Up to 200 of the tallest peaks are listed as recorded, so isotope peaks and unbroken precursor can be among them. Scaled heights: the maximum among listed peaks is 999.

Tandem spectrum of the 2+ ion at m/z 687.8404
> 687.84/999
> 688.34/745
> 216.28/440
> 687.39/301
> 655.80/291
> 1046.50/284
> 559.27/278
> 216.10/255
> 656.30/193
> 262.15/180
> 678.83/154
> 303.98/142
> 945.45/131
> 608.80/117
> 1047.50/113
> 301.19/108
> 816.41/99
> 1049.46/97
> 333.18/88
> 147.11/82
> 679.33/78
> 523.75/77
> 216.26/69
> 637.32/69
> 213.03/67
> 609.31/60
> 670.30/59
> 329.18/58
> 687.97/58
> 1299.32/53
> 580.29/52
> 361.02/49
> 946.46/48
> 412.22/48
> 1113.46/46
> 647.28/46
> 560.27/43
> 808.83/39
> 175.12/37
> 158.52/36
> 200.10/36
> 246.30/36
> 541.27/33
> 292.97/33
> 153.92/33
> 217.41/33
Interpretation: TGGLTEEKPEGEK (confidence 99%)
Molecular formula: C57H95N15O24; Cleavages seen: 9 of 12; From protein: Complexin-3b (cplx3b, D2K290); Taxon: Danio rerio; Peptide ends: one end was not made by the enzyme; Residues whose order the peaks leave open: E7-K8, P9-E10, G11-E12
Interpreted peaks: 147.11 [y1], 216.10 [b3], 301.19 [a4], 329.18 [b4], 333.18 [y3], 412.22 [b5-H2O], 523.75 [y9²⁺], 559.27 [b6], 560.27 [b6 iso1], 580.29 [y10²⁺], 608.80 [y11²⁺], 609.31 [y11²⁺ iso1], 637.32 [y12²⁺], 670.30 [b7-H2O], 678.83 [parent-H2O²⁺], 679.33 [parent-H2O²⁺ iso1], 687.84 [parent²⁺], 688.34 [parent²⁺ iso1], 816.41 [b8], 945.45 [y8], 946.46 [y8 iso1], 1046.50 [y9]

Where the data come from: This one is from Danio rerio. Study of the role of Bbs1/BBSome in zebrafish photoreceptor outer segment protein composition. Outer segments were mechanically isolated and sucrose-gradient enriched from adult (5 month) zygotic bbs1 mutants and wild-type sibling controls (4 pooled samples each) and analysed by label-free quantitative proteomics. Sample conditions: material: photoreceptor outer segments (retina); genotype: wild type sibling; time: adult, 5 months; extract: sucrose gradient enriched outer segments. Digestion was done with trypsin. Precursors were fragmented using HCD; instrument: Q Exactive HF.